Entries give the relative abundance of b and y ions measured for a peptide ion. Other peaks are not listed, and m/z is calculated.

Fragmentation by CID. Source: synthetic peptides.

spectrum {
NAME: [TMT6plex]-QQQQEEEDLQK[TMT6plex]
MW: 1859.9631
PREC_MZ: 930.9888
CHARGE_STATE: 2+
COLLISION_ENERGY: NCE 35
358.229 130 (b1)
376.276 280 (y1)
486.287 140 (b2)
504.334 140 (y2)
614.346 200 (b3)
617.418 969 (y3)
624.319 10 (y8 2+)
688.349 10 (y9 2+)
732.445 320 (y4)
742.405 130 (b4)
752.378 20 (y10 2+)
861.488 200 (y5)
871.447 250 (b5)
990.531 190 (y6)
1000.490 230 (b6)
1119.573 160 (y7)
1129.532 220 (b7)
1244.559 999 (b8)
1247.632 120 (y8)
1357.643 190 (b9)
1375.690 90 (y9)
1485.702 270 (b10)
1503.749 190 (y10)
}

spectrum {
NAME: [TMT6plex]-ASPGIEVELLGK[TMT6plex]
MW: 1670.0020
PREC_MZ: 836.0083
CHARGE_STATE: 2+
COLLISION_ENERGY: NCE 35
301.207 270 (b1)
376.276 160 (y1)
388.239 579 (b2)
433.297 529 (y2)
542.314 130 (b4)
546.381 300 (y3)
642.392 100 (y10 2+)
655.398 260 (b5)
659.465 380 (y4)
685.908 60 (y11 2+)
784.440 400 (b6)
788.508 290 (y5)
883.509 180 (b7)
887.576 350 (y6)
1012.551 420 (b8)
1016.619 410 (y7)
1125.635 260 (b9)
1129.703 40 (y8)
1186.724 130 (y9)
1238.719 390 (b10)
1283.777 999 (y10)
1295.741 160 (b11)
1370.809 300 (y11)
}

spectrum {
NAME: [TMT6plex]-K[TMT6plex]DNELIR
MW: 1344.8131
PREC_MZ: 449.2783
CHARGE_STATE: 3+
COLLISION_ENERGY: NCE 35
175.119 454 (y1)
201.147 91 (y3 2+)
288.203 91 (y2)
294.218 91 (b1 2+)
322.690 61 (y5 2+)
351.731 757 (b2 2+)
380.203 121 (y6 2+)
401.287 303 (y3)
408.753 272 (b3 2+)
473.274 878 (b4 2+)
530.330 999 (y4)
586.358 818 (b6 2+)
587.428 182 (b1)
644.373 333 (y5)
759.400 30 (y6)
}

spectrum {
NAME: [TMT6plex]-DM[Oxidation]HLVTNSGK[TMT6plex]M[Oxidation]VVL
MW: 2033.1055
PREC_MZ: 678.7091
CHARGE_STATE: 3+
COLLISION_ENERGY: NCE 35
315.149 130 (b3 2+)
345.197 130 (b1)
371.691 348 (b4 2+)
421.226 434 (b5 2+)
471.749 130 (b6 2+)
528.771 261 (b7 2+)
572.287 261 (b8 2+)
597.342 130 (y9 2+)
600.798 87 (b9 2+)
629.291 999 (b3)
646.876 130 (y10 2+)
742.376 87 (b4)
779.427 217 (b10 2+)
841.444 174 (b5)
845.465 87 (y13 2+)
852.944 87 (b11 2+)
891.553 130 (y6)
902.479 87 (b12 2+)
942.492 43 (b6)
978.586 87 (y7)
1056.535 43 (b7)
1092.628 87 (y8)
1193.676 130 (y9)
}

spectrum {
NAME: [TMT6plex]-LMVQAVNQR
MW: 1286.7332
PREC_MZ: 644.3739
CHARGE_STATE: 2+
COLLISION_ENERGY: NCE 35
303.178 55 (y2)
343.254 500 (b1)
358.196 83 (y6 2+)
417.220 139 (y3)
473.250 83 (y8 2+)
474.295 583 (b2)
516.289 194 (y4)
573.363 500 (b3)
587.326 250 (y5)
701.422 416 (b4)
715.385 444 (y6)
772.459 555 (b5)
814.453 555 (y7)
871.527 666 (b6)
945.493 999 (y8)
985.570 194 (b7)
1113.629 361 (b8)
}

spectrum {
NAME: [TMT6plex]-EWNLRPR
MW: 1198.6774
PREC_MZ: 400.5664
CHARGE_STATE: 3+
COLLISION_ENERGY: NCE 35
136.589 30 (y2 2+)
175.119 180 (y1)
214.640 20 (y3 2+)
271.182 160 (y4 2+)
272.172 909 (y2)
328.204 40 (y5 2+)
359.213 559 (b1)
421.243 999 (y6 2+)
428.273 40 (y3)
464.764 310 (b5 2+)
513.290 340 (b6 2+)
541.357 20 (y4)
545.292 230 (b2)
655.400 20 (y5)
659.335 340 (b3)
772.419 80 (b4)
}

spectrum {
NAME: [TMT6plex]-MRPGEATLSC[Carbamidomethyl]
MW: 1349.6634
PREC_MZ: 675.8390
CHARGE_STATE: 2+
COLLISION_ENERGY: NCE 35
266.081 240 (y2)
361.211 70 (b1)
379.165 40 (y3)
400.718 210 (b5 2+)
480.212 70 (y4)
486.760 250 (b7 2+)
517.312 190 (b2)
543.302 629 (b8 2+)
551.249 70 (y5)
586.818 999 (b9 2+)
614.365 10 (b3)
800.429 160 (b5)
834.366 190 (y8)
871.466 80 (b6)
972.513 170 (b7)
990.467 80 (y9)
1085.598 290 (b8)
1172.630 170 (b9)
}

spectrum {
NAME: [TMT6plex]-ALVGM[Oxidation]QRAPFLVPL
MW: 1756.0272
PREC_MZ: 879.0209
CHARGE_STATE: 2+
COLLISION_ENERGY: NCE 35
301.207 20 (b1)
414.291 20 (b2)
513.360 30 (b3)
658.871 50 (b10 2+)
685.428 10 (y6)
715.413 300 (b11 2+)
756.465 20 (y7)
764.947 999 (b12 2+)
813.474 20 (b13 2+)
1072.614 20 (b8)
1244.682 30 (y11)
1343.750 10 (y12)
1429.819 10 (b11)
1528.887 80 (b12)
}

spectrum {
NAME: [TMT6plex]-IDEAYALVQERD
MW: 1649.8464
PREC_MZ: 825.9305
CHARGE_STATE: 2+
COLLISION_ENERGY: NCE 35
290.146 60 (y2)
343.254 156 (b1)
380.203 36 (y6 2+)
415.722 36 (y7 2+)
419.188 36 (y3)
458.281 578 (b2)
497.254 36 (y8 2+)
532.772 24 (y9 2+)
547.247 120 (y4)
587.324 301 (b3)
597.293 48 (y10 2+)
646.315 180 (y5)
654.807 156 (y11 2+)
658.361 409 (b4)
759.400 999 (y6)
830.437 72 (y7)
892.461 518 (b6)
993.500 241 (y8)
1005.545 457 (b7)
1064.537 397 (y9)
1104.614 337 (b8)
1193.580 650 (y10)
1232.672 108 (b9)
1308.607 397 (y11)
1361.715 108 (b10)
}